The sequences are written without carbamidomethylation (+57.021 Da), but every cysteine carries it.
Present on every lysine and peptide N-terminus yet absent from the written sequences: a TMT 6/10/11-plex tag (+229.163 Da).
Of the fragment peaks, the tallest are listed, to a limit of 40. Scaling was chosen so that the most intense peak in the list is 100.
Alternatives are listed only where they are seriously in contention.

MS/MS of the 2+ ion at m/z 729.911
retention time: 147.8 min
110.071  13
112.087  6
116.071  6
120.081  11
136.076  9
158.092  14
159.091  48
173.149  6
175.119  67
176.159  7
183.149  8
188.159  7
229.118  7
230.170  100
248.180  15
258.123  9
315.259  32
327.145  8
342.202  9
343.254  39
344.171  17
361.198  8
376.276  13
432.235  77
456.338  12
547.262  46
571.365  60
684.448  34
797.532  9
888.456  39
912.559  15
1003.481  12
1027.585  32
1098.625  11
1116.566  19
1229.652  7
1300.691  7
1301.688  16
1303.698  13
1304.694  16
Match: ILDLIDDAWR
Posterior probability: 99%
Runners-up: none found
Elemental formula: C64[13C]4H108N15[15N]O19
Share of listed intensity explained: 82%
Bond coverage: 9 of 9
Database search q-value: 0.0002
Taxon: Mus musculus
Observed mass: 1457.807 Da
Ions assigned: 112.087 -> imm. R-NH3 | 158.092 -> y1-NH3 | 159.091 -> imm. W | 175.119 -> y1 | 229.118 -> int(LD) | 230.170 -> tag ion | 258.123 -> int(AW) | 315.259 -> a1 | 342.202 -> int(LDL) | 343.254 -> b1 | 344.171 -> y2-NH3 | 361.198 -> y2 | 432.235 -> y3 | 456.338 -> b2 | 547.262 -> y4 | 571.365 -> b3 | 684.448 -> b4 | 797.532 -> b5 | 888.456 -> y7 | 912.559 -> b6 | 1003.481 -> y8 | 1027.585 -> b7 | 1098.625 -> b8 | 1116.566 -> y9

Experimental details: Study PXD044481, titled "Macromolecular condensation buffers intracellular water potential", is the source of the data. The sample was taken from Mus musculus. Sample conditions: material: primary lung fibroblasts; tmt channels: control, hypoosmotic, hyperosmotic, low temperature, high temperature (duplicates) mixed in one run. Proteolysis: trypsin. The fragmentation method was HCD, and the measurements were made on Q Exactive.